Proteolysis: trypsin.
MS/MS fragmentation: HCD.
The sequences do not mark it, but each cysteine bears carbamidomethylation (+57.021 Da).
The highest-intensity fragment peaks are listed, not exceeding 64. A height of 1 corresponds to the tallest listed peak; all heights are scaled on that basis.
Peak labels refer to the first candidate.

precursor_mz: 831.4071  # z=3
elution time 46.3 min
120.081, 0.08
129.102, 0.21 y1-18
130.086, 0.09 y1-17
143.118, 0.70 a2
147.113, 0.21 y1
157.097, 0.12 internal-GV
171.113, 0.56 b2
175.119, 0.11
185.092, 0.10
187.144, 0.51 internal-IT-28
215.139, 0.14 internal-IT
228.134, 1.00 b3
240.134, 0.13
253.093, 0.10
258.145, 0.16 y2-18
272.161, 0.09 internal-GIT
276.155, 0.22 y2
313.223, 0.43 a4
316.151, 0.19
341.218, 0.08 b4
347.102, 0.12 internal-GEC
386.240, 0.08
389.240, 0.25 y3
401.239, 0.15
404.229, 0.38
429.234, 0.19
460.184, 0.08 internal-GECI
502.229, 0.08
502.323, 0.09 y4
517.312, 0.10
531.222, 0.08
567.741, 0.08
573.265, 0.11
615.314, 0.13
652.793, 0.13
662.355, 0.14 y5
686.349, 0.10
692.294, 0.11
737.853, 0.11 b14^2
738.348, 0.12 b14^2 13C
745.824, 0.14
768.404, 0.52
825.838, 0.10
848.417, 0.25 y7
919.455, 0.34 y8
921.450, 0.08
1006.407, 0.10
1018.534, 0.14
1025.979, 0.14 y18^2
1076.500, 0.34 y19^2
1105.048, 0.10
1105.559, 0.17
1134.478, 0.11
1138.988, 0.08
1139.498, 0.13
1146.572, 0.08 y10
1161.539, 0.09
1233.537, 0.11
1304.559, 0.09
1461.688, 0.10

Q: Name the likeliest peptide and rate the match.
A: VAGITGVCHHAQDQVAGECIIEK
Probability: 99%

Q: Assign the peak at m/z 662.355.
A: That's y5 at m/z 662.355, in other words the last 5 residues (CIIEK), charge 1+.

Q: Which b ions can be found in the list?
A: b2, b3, b4 and b14.

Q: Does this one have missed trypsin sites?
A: No site was missed.